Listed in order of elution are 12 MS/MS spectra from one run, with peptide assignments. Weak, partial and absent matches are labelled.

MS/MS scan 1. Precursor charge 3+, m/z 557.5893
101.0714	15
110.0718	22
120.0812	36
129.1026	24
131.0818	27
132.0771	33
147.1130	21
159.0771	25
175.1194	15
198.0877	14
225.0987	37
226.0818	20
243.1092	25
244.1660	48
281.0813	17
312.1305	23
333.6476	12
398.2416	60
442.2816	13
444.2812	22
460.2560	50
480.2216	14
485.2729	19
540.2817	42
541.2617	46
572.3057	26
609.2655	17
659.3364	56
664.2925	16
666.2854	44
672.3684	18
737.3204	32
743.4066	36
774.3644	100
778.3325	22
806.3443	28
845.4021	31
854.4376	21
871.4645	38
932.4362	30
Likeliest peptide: SHSPAEGASADSSSPGPK as its M+2 isotope
Assignment confidence: confident
Intensity explained: 58%
Precursor neutral mass: 1669.746 Da (M+2 peak)
Explained peaks: 147.1130 (y1), 244.1660 (y2), 398.2416 (y4), 485.2729 (y5), 572.3057 (y6), 659.3364 (y7), 774.3644 (y8), 845.4021 (y9), 932.4362 (y10), 225.0987 (b2), 312.1305 (b3), 480.2216 (b5), 609.2655 (b6), 666.2854 (b7), 333.6476 (b7^2), 737.3204 (b8), 129.1026 (y1-H2O), 806.3443 (b9-H2O), 131.0818 (int AS-CO), 159.0771 (int AS), 110.0718 (Imm-H)

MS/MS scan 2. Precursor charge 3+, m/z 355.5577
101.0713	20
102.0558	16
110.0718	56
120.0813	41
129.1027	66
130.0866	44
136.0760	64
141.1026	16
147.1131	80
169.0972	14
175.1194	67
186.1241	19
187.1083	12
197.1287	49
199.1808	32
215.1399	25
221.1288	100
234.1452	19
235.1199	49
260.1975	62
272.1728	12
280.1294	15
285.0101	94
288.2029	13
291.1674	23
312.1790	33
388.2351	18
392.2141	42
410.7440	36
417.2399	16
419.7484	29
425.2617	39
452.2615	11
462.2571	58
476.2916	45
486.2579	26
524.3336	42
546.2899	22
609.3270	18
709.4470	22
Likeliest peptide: IIEK(cam)VIHR
Assignment confidence: leaning
Precursor neutral mass: 1063.651 Da
Explained peaks: 175.1194 (y1), 312.1790 (y2), 425.2617 (y3), 524.3336 (y4), 709.4470 (y5), 419.7484 (y6^2), 476.2916 (y7^2), 410.7440 (y6-H2O^2), 199.1808 (a2), 102.0558 (Imm-E), 110.0718 (Imm-H)

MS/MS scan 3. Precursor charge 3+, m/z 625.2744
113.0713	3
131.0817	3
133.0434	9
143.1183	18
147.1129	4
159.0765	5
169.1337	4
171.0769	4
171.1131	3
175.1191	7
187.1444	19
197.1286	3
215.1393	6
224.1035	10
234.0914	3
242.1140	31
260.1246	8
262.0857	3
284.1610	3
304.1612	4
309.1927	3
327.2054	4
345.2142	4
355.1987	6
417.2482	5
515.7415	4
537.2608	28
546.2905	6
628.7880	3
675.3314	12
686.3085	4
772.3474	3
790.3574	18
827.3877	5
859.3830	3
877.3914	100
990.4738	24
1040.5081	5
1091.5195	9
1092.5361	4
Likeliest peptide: GIC(cam)TADTDGGVDEHEAVK
Assignment confidence: fairly confident
Precursor mass error: -7.8 ppm
Intensity explained: 13%
Precursor neutral mass: 1872.801 Da
Explained peaks: 147.1129 (y1), 827.3877 (y7), 1040.5081 (y10), 628.7880 (y12^2), 686.3085 (y13^2), 772.3474 (y15^2), 171.1131 (b2), 143.1183 (a2), 133.0434 (Imm-C(cam))

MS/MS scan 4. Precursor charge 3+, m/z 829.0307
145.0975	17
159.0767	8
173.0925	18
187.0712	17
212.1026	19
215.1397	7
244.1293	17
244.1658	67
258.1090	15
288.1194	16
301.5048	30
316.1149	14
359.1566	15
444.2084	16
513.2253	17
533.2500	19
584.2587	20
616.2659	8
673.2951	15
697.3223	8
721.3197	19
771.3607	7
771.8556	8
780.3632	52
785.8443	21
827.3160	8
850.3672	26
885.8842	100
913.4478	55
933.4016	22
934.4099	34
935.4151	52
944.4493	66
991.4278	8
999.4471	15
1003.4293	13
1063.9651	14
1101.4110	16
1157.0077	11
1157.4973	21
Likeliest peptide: ATGEEQVAEESESH(cam)PSEGMAQPK
Assignment confidence: doubtful
Close rivals: ATGEEQVAEESE(cam)SHPSEGMAQPK, doubtful
Precursor neutral mass: 2484.070 Da
Explained peaks, taking the likeliest candidate: 244.1658 (y2), 944.4493 (y9), 721.3197 (y13^2), 785.8443 (y14^2), 850.3672 (y15^2), 885.8842 (y16^2), 935.4151 (y17^2), 999.4471 (y18^2), 1063.9651 (y19^2), 1157.0077 (y21^2), 173.0925 (b2), 359.1566 (b4), 616.2659 (b6), 212.1026 (b3-H2O), 697.3223 (b7-H2O), 145.0975 (a2), 159.0767 (int TG), 187.0712 (int GE), 258.1090 (int EQ), 288.1194 (int TGE), 316.1149 (int GEE)

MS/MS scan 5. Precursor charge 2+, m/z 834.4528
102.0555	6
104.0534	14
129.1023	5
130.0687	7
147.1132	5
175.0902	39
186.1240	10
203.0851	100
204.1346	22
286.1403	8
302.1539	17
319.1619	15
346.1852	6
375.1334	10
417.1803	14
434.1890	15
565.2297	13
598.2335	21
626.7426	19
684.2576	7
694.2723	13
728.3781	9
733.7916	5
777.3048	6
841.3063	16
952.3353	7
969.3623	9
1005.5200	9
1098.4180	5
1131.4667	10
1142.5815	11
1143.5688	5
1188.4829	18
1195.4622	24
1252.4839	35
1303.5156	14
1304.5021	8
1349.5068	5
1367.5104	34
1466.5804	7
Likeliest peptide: VLK(cam)QHGQDFLVGNR
Assignment confidence: tentative
Precursor neutral mass: 1666.891 Da
Explained peaks: 346.1852 (y3), 1005.5200 (y9), 1142.5815 (y10), 728.3781 (y12^2)

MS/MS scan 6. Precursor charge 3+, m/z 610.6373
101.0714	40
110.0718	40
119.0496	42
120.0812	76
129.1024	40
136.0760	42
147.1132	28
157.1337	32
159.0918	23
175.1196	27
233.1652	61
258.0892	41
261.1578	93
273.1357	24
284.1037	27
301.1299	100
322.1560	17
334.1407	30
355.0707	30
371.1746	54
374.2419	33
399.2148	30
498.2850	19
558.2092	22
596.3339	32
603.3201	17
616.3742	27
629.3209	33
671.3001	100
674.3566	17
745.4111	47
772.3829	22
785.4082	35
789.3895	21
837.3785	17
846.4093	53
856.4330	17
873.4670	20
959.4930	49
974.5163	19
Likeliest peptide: YHPC(cam)LPSTQEEIINK as its M+1 isotope
Assignment confidence: confident
Intensity explained: 54%
Precursor neutral mass: 1828.890 Da (M+1 peak)
Explained peaks: 147.1132 (y1), 261.1578 (y2), 374.2419 (y3), 616.3742 (y5), 745.4111 (y6), 873.4670 (y7), 974.5163 (y8), 301.1299 (b2), 558.2092 (b4), 671.3001 (b5), 129.1024 (y1-H2O), 856.4330 (y7-NH3), 837.3785 (b7-H2O), 273.1357 (a2), 258.0892 (int PC(cam)), 371.1746 (int PC(cam)L), 101.0714 (Imm-Q), 110.0718 (Imm-H), 136.0760 (Imm-Y)

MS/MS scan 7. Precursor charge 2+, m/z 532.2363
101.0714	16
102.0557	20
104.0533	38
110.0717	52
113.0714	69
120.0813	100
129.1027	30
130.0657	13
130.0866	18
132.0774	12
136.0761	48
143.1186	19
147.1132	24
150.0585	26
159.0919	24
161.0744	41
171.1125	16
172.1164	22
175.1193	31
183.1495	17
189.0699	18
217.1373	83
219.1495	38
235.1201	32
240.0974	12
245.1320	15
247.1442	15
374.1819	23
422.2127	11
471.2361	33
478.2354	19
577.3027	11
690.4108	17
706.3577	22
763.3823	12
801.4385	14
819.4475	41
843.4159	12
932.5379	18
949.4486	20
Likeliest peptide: GMEQFPHFA
Assignment confidence: tentative
Precursor neutral mass: 1062.458 Da
Explained peaks: 374.1819 (y3), 471.2361 (y4), 189.0699 (b2), 161.0744 (a2), 101.0714 (Imm-Q), 102.0557 (Imm-E), 104.0533 (Imm-M), 110.0717 (Imm-H), 120.0813 (Imm-F)

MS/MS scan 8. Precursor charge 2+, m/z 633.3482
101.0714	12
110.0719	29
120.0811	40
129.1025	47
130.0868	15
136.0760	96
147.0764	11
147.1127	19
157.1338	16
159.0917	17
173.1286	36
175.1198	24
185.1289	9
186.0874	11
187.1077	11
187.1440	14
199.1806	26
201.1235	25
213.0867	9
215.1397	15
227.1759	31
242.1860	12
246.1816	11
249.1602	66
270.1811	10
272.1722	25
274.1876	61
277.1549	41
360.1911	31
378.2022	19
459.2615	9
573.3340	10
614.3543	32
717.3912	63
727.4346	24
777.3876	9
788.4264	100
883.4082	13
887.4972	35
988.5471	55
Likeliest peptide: YLTVAGSLADVR as its M+1 isotope
Assignment confidence: confident
Intensity explained: 64%
Precursor neutral mass: 1264.682 Da (M+1 peak)
Explained peaks: 175.1198 (y1), 274.1876 (y2), 573.3340 (y5), 717.3912 (y7), 788.4264 (y8), 887.4972 (y9), 988.5471 (y10), 277.1549 (b2), 378.2022 (b3), 360.1911 (b3-H2O), 459.2615 (b4-H2O), 249.1602 (a2), 157.1338 (int LA-CO), 173.1286 (int TV-CO), 185.1289 (int LA), 187.1440 (int LT-CO), 201.1235 (int TV), 215.1397 (int LT), 136.0760 (Imm-Y)

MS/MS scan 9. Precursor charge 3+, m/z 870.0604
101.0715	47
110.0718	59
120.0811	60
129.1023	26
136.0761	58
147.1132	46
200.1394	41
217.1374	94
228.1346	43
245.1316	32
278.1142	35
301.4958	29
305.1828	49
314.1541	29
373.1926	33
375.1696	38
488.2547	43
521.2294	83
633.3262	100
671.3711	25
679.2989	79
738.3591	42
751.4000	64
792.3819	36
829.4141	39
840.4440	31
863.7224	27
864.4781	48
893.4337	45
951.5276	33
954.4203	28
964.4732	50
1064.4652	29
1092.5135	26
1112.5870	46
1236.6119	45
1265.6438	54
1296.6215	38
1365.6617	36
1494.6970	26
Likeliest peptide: YNPYM(ox)DSPQSIGFQATISAPHMH
Assignment confidence: fairly confident
Precursor mass error: +2.7 ppm
Intensity explained: 36%
Precursor neutral mass: 2607.159 Da
Explained peaks: 521.2294 (y4), 679.2989 (y6), 792.3819 (y7), 893.4337 (y8), 964.4732 (y9), 1092.5135 (y10), 1296.6215 (y12), 278.1142 (b2), 375.1696 (b3), 101.0715 (Imm-Q), 110.0718 (Imm-H), 120.0811 (Imm-F), 136.0761 (Imm-Y)

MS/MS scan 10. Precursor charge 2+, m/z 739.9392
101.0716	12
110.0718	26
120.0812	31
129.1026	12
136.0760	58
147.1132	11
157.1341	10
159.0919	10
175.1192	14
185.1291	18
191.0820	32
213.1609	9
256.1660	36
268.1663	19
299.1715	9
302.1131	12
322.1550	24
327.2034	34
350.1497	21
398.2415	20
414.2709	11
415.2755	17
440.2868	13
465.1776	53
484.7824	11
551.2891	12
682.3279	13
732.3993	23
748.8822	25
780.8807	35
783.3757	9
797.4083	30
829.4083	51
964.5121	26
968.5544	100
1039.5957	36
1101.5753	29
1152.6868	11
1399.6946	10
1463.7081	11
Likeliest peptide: ALAALAPLQEGAVVR
Assignment confidence: fairly confident
Precursor mass error: +1.5 ppm
Intensity explained: 31%
Precursor neutral mass: 1477.864 Da
Explained peaks: 175.1192 (y1), 968.5544 (y9), 484.7824 (y9^2), 1039.5957 (y10), 1152.6868 (y11), 185.1291 (b2), 256.1660 (b3), 327.2034 (b4), 440.2868 (b5), 157.1341 (a2), 101.0716 (Imm-Q)

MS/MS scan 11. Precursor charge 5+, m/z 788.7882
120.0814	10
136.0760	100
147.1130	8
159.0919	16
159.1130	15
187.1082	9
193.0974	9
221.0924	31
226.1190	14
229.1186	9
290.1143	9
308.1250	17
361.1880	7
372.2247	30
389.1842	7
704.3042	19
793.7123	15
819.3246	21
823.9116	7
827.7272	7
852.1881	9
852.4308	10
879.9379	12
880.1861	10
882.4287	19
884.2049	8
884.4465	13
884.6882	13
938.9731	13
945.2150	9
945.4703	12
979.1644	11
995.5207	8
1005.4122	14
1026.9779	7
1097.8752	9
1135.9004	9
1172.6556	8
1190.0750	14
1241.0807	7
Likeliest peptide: YGSVEIDELGK(cam)VLTPTQVQHRPTSIEWDGC(cam)DPQK
Assignment confidence: doubtful
Precursor neutral mass: 3938.905 Da
Explained peaks: 147.1130 (y1), 372.2247 (y3), 704.3042 (y6), 819.3246 (y7), 1005.4122 (y8), 1026.9779 (y17^2), 793.7123 (y20^3), 1097.8752 (y28^3), 221.0924 (b2), 308.1250 (b3), 290.1143 (b3-H2O), 389.1842 (b4-H2O), 193.0974 (a2), 159.1130 (int SV-CO), 187.1082 (int SV), 226.1190 (int PQ), 229.1186 (int VE), 136.0760 (Imm-Y), 159.0919 (Imm-W)

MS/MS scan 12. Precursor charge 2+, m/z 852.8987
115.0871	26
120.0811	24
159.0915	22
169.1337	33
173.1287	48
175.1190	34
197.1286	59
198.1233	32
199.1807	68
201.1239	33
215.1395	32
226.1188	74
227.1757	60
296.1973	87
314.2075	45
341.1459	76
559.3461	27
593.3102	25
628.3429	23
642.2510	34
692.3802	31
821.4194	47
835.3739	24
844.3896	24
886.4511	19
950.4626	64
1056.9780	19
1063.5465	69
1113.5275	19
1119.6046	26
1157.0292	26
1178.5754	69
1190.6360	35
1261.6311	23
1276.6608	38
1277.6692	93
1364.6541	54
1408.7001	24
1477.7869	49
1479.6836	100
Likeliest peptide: PQDWDLEEVMSSIR
Assignment confidence: confident
Precursor mass error: +0.2 ppm
Intensity explained: 49%
Precursor neutral mass: 1703.783 Da
Explained peaks: 175.1190 (y1), 593.3102 (y5), 692.3802 (y6), 821.4194 (y7), 950.4626 (y8), 1063.5465 (y9), 1178.5754 (y10), 1364.6541 (y11), 1479.6836 (y12), 226.1188 (b2), 341.1459 (b3), 642.2510 (b5), 198.1233 (a2), 844.3896 (prec-NH3^2), 173.1287 (int SI-CO), 201.1239 (int SI), 159.0915 (Imm-W)

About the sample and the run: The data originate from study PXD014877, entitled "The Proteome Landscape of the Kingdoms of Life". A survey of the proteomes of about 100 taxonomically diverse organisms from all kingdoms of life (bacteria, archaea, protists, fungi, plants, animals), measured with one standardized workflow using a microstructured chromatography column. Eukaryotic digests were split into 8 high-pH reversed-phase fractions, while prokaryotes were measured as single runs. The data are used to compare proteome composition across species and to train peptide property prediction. Automated in-StageTip (PreOmics iST) lysis, reduction and alkylation at 95 °C, trypsin/LysC digestion; eukaryotic peptides fractionated into 8 high-pH reversed-phase fractions; nanoLC on uPAC micropillar columns, label-free DDA on Q Exactive HF-X. The sample: organism: Gallus gallus; fraction: high-pH fraction 7. The peptides come from proteins digested with trypsin. Peptide fragmentation: HCD.